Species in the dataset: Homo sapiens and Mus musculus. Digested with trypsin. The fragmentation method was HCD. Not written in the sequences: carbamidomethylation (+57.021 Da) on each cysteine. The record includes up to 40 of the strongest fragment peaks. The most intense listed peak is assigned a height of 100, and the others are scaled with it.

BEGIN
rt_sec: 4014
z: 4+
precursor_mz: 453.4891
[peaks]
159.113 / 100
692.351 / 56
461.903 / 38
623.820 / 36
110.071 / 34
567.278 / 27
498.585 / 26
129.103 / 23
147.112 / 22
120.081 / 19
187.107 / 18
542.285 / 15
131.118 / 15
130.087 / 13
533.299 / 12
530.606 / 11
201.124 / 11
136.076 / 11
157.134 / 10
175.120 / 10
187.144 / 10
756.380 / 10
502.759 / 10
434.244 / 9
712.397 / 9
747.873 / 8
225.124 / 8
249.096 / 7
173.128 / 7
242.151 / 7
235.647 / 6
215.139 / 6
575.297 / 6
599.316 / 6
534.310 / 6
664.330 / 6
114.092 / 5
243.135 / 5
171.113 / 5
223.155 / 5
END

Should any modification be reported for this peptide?
None to report.

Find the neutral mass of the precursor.
1809.927 Da, calculated as (m/z − 1.00728) × 4.

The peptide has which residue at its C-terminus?
Arginine, R.

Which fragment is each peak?
175.12 → y1
502.76 → y7^2
567.28 → y8^2
623.82 → y9^2
692.35 → y10^2
461.90 → y10^3
756.38 → y11^2
542.29 → y12^3
187.11 → b2
747.87 → y11-17^2
159.11 → a2
215.14 → int(LE-28)
225.12 → int(LE-18)
242.15 → int(LQ)
243.14 → int(LE)
110.07 → imm H

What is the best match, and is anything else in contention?
SVLQHLEMELNRWR
Confidence in the match: high, 99%